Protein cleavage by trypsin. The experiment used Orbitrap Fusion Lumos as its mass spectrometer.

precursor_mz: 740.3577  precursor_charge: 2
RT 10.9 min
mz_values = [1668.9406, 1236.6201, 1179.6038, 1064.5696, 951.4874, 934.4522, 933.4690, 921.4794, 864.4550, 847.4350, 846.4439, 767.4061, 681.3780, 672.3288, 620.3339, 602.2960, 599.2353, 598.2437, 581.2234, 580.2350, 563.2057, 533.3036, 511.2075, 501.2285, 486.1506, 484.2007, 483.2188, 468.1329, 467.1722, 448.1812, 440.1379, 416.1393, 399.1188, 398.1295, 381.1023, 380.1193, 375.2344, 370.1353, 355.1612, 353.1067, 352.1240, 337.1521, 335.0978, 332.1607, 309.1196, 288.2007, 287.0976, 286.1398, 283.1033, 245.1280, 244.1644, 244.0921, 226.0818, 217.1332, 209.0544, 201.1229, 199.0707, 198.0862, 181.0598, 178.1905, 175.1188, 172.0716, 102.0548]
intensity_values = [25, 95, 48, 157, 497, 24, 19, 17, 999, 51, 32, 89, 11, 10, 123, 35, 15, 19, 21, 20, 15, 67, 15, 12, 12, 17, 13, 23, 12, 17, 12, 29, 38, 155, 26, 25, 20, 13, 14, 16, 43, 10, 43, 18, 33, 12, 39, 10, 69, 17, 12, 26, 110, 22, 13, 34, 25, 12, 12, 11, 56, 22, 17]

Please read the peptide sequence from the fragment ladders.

From precursor m/z 740.3577 and charge 2+, the neutral mass comes to 1478.701 Da.

Take water plus a proton (19.018) as the start and read the y series from the C-terminus:
y1 175.1188: +156.1010 = R
y2 288.2007: +113.0819 = L/I
y3 375.2344: +87.0337 = S
y5 533.3036: +158.0692 = a gap, perhaps A + S, or G + T
y6 620.3339: +87.0303 = S
y7 767.4061: +147.0722 = F
y8 864.4550: +97.0489 = P
y9 951.4874: +87.0324 = S
y10 1064.5696: +113.0822 = L/I
y11 1179.6038: +115.0342 = D
y12 1236.6201: +57.0163 = G
From the last y ion up to MH+: 243.09 = a gap, perhaps D + Q, or E + N, or G + W

Take a proton (1.007) as the start and read the b series from the N-terminus:
b2 244.0921: +243.0848 = a gap, perhaps D + Q, or E + N, or G + W
b4 416.1393: +172.0472 = a gap, perhaps D + G

From these steps alone: [gap 243.0848]GDLSPFS[gap 158.0692]SLR. L stands for leucine or isoleucine, which have the same mass.

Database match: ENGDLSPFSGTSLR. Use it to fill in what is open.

The gap of 243.0848 is EN, calculated 243.086.
The gap of 158.0692 is GT, calculated 158.069.
The peptide's calculated mass is 1478.700 Da.

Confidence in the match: 99%
Ions assigned:
- a1+, 102.0548
- int. NG, 172.0716
- y1+, 175.1188
- int. LS, 201.1229
- int. PF-CO, 217.1332
- b2-H2O+, 226.0818
- b2+, 244.0921
- int. PF, 245.1280
- b3-H2O+, 283.1033
- int. GDL, 286.1398
- int. NGD, 287.0976
- y2+, 288.2007
- int. SPF, 332.1607
- y3+, 375.2344
- b4-H2O+, 398.1295
- b4+, 416.1393
- y5+, 533.3036
- b6-H2O+, 598.2437
- b6-NH3+, 599.2353
- y6+, 620.3339
- y7+, 767.4061
- y8-H2O+, 846.4439
- y8-NH3+, 847.4350
- y8+, 864.4550
- y9-H2O+, 933.4690
- y9-NH3+, 934.4522
- y9+, 951.4874
- y10+, 1064.5696
- y11+, 1179.6038
- y12+, 1236.6201